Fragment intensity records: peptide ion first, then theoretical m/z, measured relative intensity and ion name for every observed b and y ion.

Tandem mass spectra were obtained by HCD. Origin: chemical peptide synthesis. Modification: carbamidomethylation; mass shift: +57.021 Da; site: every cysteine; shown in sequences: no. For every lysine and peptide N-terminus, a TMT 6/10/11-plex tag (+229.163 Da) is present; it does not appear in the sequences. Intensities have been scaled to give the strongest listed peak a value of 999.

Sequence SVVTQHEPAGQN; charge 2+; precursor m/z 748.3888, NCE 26
318.141 (10) y3
416.271 (20) b2
441.256 (30) b6++
486.231 (619) y5
505.777 (150) b7++
515.339 (60) b3
554.303 (70) b8++
589.822 (200) b9++
615.273 (80) y6
616.387 (40) b4
618.333 (90) b10++
682.362 (490) b11++
744.445 (120) b5
752.332 (60) y7
881.504 (230) b6
981.438 (40) y9
1010.547 (999) b7
1235.658 (20) b10

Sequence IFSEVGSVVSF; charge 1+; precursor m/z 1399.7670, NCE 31
343.254 (310) b1
490.323 (270) b2
577.355 (200) b3
706.397 (999) b4
805.466 (699) b5
862.487 (490) b6
949.519 (969) b7
1048.588 (609) b8
1147.656 (569) b9
1234.688 (210) b10

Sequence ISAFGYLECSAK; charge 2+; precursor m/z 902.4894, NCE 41
343.254 (380) b1
376.276 (999) y1
430.286 (779) b2
447.313 (140) y2
501.323 (310) b3
534.345 (140) y3
648.392 (160) b4
694.376 (160) y4
705.413 (290) b5
823.418 (110) y5
868.477 (180) b6
936.502 (80) y6
981.561 (70) b7
1099.566 (20) y7
1110.603 (50) b8
1156.587 (50) y8
1270.634 (10) b9
1303.655 (30) y9
1461.724 (20) y11

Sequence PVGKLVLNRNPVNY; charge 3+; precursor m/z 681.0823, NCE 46
182.081 (240) y1
296.124 (230) y2
327.223 (70) b1
395.193 (30) y3
420.789 (699) b4++
426.291 (360) b2
477.331 (949) b5++
483.313 (210) b3
492.245 (100) y4
526.865 (999) b6++
583.407 (420) b7++
640.429 (440) b8++
762.389 (60) y6
808.478 (40) y12++
840.571 (50) b4
876.432 (70) y7
953.655 (40) b5
989.516 (90) y8
1052.723 (30) b6
1088.585 (70) y9
1201.669 (80) y10

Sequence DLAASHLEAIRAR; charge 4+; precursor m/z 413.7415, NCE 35
175.119 (100) y1
246.156 (60) y2
293.693 (160) y5++
322.526 (380) y8+++
345.197 (420) b1
351.537 (150) y9+++
358.214 (270) y6++
375.216 (40) y10+++
398.895 (20) y11+++
402.257 (20) y3
412.727 (50) b6++
414.756 (999) y7++
458.281 (599) b2
469.269 (20) b7++
483.286 (400) y8++
515.341 (10) y4
526.802 (400) y9++
529.318 (649) b3
533.790 (30) b8++
562.320 (240) y10++
586.378 (40) y5
597.839 (80) y11++
600.355 (310) b4
654.381 (30) y12++
687.387 (200) b5
715.421 (60) y6
828.505 (40) y7

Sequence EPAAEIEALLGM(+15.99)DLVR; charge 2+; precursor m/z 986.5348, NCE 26
175.119 (130) y1
274.187 (20) y2
359.213 (999) b1
387.271 (230) y3
456.266 (20) b2
502.298 (30) y4
527.303 (50) b3
598.340 (80) b4
649.334 (10) y5
706.355 (130) y6
727.382 (140) b5
807.432 (190) y15++
819.439 (70) y7
840.466 (90) b6
932.523 (50) y8
969.509 (150) b7
1003.560 (110) y9
1040.546 (70) b8
1132.603 (70) y10
1153.630 (90) b9
1245.687 (90) y11
1266.714 (100) b10
1323.736 (20) b11
1374.730 (60) y12
1445.767 (30) y13
1470.771 (20) b12
1585.798 (90) b13
1613.857 (400) y15
1698.882 (20) b14
1797.951 (30) b15

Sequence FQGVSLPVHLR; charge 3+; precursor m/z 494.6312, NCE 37
175.119 (140) y1
213.135 (70) y3++
262.669 (20) y4++
288.203 (70) y2
311.195 (210) y5++
377.239 (110) b1
425.262 (260) y3
505.297 (190) b2
524.330 (160) y4
562.319 (599) b3
621.383 (999) y5
661.387 (280) b4
734.467 (60) y6
748.419 (460) b5
821.499 (190) y7
861.503 (50) b6

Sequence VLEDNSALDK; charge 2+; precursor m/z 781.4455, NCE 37
329.239 (699) b1
376.276 (999) y1
442.323 (310) b2
491.303 (270) y2
571.365 (250) b3
604.387 (160) y3
675.424 (140) y4
686.392 (569) b4
762.456 (130) y5
800.435 (160) b5
876.499 (300) y6
887.467 (180) b6
958.504 (170) b7
991.526 (140) y7
1071.588 (100) b8
1120.568 (120) y8
1186.615 (240) b9
1233.652 (200) y9

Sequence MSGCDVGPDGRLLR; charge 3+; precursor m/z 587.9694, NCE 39
175.119 (450) y1
288.203 (60) y2
307.708 (999) y5++
361.211 (160) b1
401.287 (110) y3
413.748 (80) y7++
442.259 (140) y8++
448.243 (100) b2
491.793 (949) y9++
505.264 (150) b3
549.307 (30) y10++
614.410 (130) y5
629.322 (10) y11++
657.833 (30) y12++
665.295 (120) b4
681.311 (90) b11++
701.349 (80) y13++
737.853 (30) b12++
780.322 (899) b5
794.395 (60) b13++
826.489 (30) y7
879.390 (60) b6
883.511 (20) y8
936.412 (70) b7
982.579 (10) y9
1148.491 (40) b9

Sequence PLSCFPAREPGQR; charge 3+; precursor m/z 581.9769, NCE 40
175.119 (849) y1
229.130 (20) y4++
303.178 (30) y2
327.223 (20) b1
360.199 (40) y3
371.701 (30) y6++
440.307 (290) b2
455.746 (60) y8++
457.252 (999) y4
527.339 (370) b3
529.281 (30) y9++
579.818 (150) b8++
586.294 (120) y5
609.296 (40) y10++
644.339 (120) b9++
652.812 (90) y11++
687.370 (500) b4
692.866 (30) b10++
709.354 (70) y12++
721.377 (110) b11++
785.406 (170) b12++
834.438 (270) b5
910.485 (50) y8

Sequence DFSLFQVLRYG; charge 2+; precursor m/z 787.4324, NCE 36
239.103 (250) y2
345.197 (999) b1
395.204 (170) y3
492.266 (270) b2
508.288 (170) y4
579.298 (500) b3
607.356 (130) y5
668.385 (500) b9++
692.382 (979) b4
735.415 (130) y6
749.916 (80) b10++
839.450 (539) b5
882.483 (210) y7
967.509 (809) b6
995.567 (110) y8
1066.577 (290) b7
1082.599 (310) y9
1179.661 (120) b8
1229.668 (500) y10

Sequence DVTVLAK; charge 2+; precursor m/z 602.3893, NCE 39
345.197 (999) b1
376.276 (493) y1
444.266 (454) b2
447.313 (571) y2
545.313 (636) b3
560.397 (571) y3
644.382 (584) b4
659.465 (221) y4
757.466 (415) b5
760.513 (350) y5
828.503 (182) b6
859.581 (182) y6

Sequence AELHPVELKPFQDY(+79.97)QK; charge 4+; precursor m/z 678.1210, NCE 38
301.207 (60) b1
340.700 (370) b4++
376.276 (240) y1
389.226 (80) b5++
430.250 (569) b2
438.761 (90) b6++
492.638 (190) b9+++
495.728 (10) y5++
503.282 (160) b7++
504.334 (100) y2
543.334 (999) b3
559.824 (60) b8++
569.263 (10) y6++
574.011 (20) b11+++
616.698 (10) b12+++
617.789 (140) y7++
655.040 (30) b13+++
677.364 (90) y12+++
680.393 (739) b4
738.453 (120) b9++
747.364 (160) y3
852.960 (100) y9++
860.514 (20) b11++
862.391 (150) y4
917.481 (90) y10++
967.015 (110) y11++
982.056 (10) b13++
1005.557 (20) b7
1015.542 (150) y12++
1137.518 (40) y6
1234.571 (250) y7